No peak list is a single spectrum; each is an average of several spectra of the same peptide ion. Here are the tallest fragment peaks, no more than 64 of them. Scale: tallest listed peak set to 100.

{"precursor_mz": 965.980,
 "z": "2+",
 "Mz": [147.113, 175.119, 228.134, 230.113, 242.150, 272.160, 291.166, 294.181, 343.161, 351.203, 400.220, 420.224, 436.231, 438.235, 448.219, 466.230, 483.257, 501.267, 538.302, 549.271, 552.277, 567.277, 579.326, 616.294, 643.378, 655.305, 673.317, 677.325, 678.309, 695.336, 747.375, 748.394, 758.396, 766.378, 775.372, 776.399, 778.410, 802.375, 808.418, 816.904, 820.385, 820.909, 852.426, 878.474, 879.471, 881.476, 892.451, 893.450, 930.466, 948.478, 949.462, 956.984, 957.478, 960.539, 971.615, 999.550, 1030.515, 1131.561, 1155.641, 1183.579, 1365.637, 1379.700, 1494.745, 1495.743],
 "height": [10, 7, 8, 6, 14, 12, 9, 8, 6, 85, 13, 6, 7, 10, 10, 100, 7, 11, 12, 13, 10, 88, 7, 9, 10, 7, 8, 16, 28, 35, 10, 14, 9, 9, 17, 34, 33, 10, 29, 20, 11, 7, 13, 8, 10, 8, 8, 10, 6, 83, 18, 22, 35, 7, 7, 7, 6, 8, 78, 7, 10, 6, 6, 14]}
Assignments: y1+ (147.113), b2+ (228.134), y3+ (291.166), y4-H2O+ (420.224), b4+ (436.231), y4+ (438.235), b15++ (747.375), y15++ (748.394), y16-NH3++ (808.418), y16++ (816.904), b16++ (820.909), y17++ (852.426), y9+ (893.450), p-H2O++ (956.984), p-NH3++ (957.478), y10+ (1030.515), y11+ (1131.561), y15+ (1495.743)
Suggested sequence: NLAHGGHLTHGSPVN[+0.9840]FSGK (prob. 99%)
PTMs: deamidation on N15
Calculated monoisotopic mass: 1929.9446 Da
Matched intensity: 21%
Protein match: Serine hydroxymethyltransferase (glyA, P0A825)
Protein positions: 120-138
Taxon: Escherichia coli
Residues whose order the peaks leave open: N1-L2, G5-L8, G11-N15, S17-G18

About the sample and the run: This sample is of Escherichia coli origin. The spectra were recorded with HCD fragmentation.